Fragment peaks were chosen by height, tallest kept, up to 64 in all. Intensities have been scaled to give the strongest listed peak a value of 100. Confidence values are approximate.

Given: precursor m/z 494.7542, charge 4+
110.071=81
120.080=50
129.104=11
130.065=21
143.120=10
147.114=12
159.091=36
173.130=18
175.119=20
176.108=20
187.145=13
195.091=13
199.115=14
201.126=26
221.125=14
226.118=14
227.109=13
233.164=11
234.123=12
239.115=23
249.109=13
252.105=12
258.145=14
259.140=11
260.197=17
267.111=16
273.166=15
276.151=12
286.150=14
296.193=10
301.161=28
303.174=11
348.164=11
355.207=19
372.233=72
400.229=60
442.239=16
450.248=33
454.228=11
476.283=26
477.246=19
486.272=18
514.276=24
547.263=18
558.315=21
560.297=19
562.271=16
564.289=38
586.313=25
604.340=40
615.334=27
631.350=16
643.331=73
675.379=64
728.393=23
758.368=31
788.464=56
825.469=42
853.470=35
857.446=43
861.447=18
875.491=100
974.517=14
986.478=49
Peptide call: RSGVWGPLHEVGHNFQR
Probability correct: 99%
Mods: none
Chemical formula: C88H130N30O23
Protein: Peptidase M60 domain-containing protein (A0A5F9CVN8)
Location: 55-71
Organism: Oryctolagus cuniculus
Observed mass: 1974.988 Da
Annotated peaks: imm H at 110.071, imm F at 120.080, imm W at 159.091, y1 at 175.119, int. HE-CO at 239.115, int. HE at 267.111, a3 at 273.166, y2-NH3 at 286.150, b3 at 301.161, y2 at 303.174, a4 at 372.233, b4 at 400.229, y3 at 450.248, int. PLHE at 477.246, y4-NH3 at 547.263, a5 at 558.315, b10 2+ at 560.297, y9 2+ at 562.271, y4 at 564.289, b5 at 586.313, a6 at 615.334, b6 at 643.331, y6 at 758.368, a8 at 825.469, b8 at 853.470, y7 at 857.446, y8 at 986.478

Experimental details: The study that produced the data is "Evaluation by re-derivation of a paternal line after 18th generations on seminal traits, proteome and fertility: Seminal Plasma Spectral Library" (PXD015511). Source species: Oryctolagus cuniculus. Experimental condition: strain: paternal line R; material: seminal plasma; extract: 1D SDS-PAGE gel slices, in-gel trypsin digest. The enzyme used for digestion was trypsin. Data were collected on TripleTOF 5600.